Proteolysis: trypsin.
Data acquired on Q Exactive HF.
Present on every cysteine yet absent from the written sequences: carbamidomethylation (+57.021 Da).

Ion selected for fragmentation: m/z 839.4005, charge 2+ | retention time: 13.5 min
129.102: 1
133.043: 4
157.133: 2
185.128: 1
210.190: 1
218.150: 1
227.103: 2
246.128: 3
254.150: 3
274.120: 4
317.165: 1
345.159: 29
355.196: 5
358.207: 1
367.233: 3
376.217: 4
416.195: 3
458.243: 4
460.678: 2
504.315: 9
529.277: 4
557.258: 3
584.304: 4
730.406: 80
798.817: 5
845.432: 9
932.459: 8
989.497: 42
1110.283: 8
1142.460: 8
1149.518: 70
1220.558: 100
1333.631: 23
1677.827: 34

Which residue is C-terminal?
Lysine [K].

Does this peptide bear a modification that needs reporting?
No, there is none to report.

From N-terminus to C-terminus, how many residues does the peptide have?
A total of 16 residues.

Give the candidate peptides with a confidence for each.
ALCLACGSDPEKGTAK
Est. probability: 99%
Also possible: -

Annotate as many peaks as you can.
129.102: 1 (y1-H2O)
133.043: 4 (immonium C(cam))
157.133: 2 (a2)
185.128: 1 (b2)
210.190: 1 (unassigned)
218.150: 1 (y2)
227.103: 2 (internal-PE)
246.128: 3 (internal-LC-CO)
254.150: 3 (unassigned)
274.120: 4 (internal-LC)
317.165: 1 (a3)
345.159: 29 (b3)
355.196: 5 (internal-PEK)
358.207: 1 (y4-H2O)
367.233: 3 (unassigned)
376.217: 4 (y4)
416.195: 3 (unassigned)
458.243: 4 (b4)
460.678: 2 (unassigned)
504.315: 9 (y5)
529.277: 4 (b5)
557.258: 3 (unassigned)
584.304: 4 (internal-PEKGTA)
730.406: 80 (y7)
798.817: 5 (unassigned)
845.432: 9 (y8)
932.459: 8 (y9)
989.497: 42 (y10)
1110.283: 8 (unassigned)
1142.460: 8 (unassigned)
1149.518: 70 (y11)
1220.558: 100 (y12)
1333.631: 23 (y13)
1677.827: 34 (unassigned)

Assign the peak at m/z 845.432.
The signal at m/z 845.432 is annotated y8: the last 8 residues (DPEKGTAK), charge 1+.

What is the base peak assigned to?
At m/z 1220.558 the ion is y12, which denotes the last 12 residues (ACGSDPEKGTAK), charge 1+.